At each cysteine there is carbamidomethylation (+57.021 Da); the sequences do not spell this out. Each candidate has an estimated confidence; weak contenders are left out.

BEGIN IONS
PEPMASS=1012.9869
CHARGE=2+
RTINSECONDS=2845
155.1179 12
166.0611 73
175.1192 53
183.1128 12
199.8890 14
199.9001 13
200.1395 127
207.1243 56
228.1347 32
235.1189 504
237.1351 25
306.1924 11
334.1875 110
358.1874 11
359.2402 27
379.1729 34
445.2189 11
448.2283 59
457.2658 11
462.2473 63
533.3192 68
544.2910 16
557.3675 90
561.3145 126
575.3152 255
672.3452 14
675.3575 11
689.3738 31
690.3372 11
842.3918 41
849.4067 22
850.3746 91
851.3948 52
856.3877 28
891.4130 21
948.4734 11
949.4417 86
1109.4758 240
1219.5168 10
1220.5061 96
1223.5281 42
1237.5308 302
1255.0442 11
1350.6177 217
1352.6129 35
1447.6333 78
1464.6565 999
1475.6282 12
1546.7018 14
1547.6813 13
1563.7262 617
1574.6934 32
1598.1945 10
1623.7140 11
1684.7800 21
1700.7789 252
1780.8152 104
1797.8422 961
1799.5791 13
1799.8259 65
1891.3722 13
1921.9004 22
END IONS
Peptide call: NIPHVNLQCVCDSEIAR
How sure: confident, 99%
Molecular formula: C83H137N27O28S2; Calculated monoisotopic mass: 2023.9568 Da; Error: +1.2 ppm; Bond coverage: 13 of 16; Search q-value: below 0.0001
Peak identities: 175.12 -> y1, 200.14 -> a2, 207.12 -> PH-CO internal, 228.13 -> b2, 235.12 -> PH internal, 237.14 -> HV internal, 334.19 -> PHV internal, 359.24 -> y3, 445.22 -> b4-NH3, 448.23 -> PHVN internal, 462.25 -> b4, 533.32 -> a5, 544.29 -> b5-NH3, 561.31 -> b5, 575.32 -> y5, 675.36 -> b6, 689.37 -> PHVNLQ internal, 690.34 -> y6, 850.37 -> y7, 949.44 -> y8, 1109.48 -> y9, 1219.52 -> y10-H2O, 1220.51 -> y10-NH3, 1237.53 -> y10, 1350.62 -> y11, 1447.63 -> y12-NH3, 1464.66 -> y12, 1546.70 -> y13-NH3, 1563.73 -> y13, 1700.78 -> y14, 1780.82 -> y15-NH3, 1797.84 -> y15

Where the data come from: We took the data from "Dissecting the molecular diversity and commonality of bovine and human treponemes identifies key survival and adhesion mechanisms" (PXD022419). The sample: organism: Treponema phagedenis; material: cell pellet. Enzymatic digestion was performed using trypsin. The data come from Q Exactive.